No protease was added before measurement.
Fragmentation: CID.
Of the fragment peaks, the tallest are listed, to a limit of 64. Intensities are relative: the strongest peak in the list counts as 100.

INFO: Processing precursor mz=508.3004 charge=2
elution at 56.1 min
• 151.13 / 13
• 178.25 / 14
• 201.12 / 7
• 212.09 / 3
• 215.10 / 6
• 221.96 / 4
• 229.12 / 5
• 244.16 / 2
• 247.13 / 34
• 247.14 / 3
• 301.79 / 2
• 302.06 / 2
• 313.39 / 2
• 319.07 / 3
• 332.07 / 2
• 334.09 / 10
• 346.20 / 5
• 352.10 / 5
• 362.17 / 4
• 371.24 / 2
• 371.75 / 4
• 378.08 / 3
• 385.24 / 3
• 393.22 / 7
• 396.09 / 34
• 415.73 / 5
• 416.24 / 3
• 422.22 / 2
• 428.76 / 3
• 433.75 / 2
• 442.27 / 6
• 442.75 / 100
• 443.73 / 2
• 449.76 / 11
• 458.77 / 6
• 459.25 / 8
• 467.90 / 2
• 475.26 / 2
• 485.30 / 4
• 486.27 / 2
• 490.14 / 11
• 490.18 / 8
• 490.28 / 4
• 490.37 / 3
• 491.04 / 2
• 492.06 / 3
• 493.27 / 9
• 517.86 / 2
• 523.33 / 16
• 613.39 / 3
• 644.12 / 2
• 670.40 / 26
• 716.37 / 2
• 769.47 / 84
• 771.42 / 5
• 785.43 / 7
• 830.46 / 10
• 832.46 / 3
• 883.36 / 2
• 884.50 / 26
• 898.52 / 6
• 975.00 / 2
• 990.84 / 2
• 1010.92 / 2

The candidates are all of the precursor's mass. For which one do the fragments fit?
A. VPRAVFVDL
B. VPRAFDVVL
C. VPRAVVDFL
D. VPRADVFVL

Candidate A: VPRAVFVDL.

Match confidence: confident
Interpreted peaks: 247.13 = y(2), 346.20 = y(3), 493.27 = y(4), 458.77 = y(8)(2+), 523.33 = b(5), 670.40 = b(6), 769.47 = b(7), 385.24 = b(7)(2+), 884.50 = b(8), 442.75 = b(8)(2+), 229.12 = y(2)-18, 475.26 = y(4)-18, 898.52 = y(8)-18, 449.76 = y(8)-18(2+), 433.75 = b(8)-18(2+), 215.10 = int VD, 247.14 = int VF, 362.17 = int FVD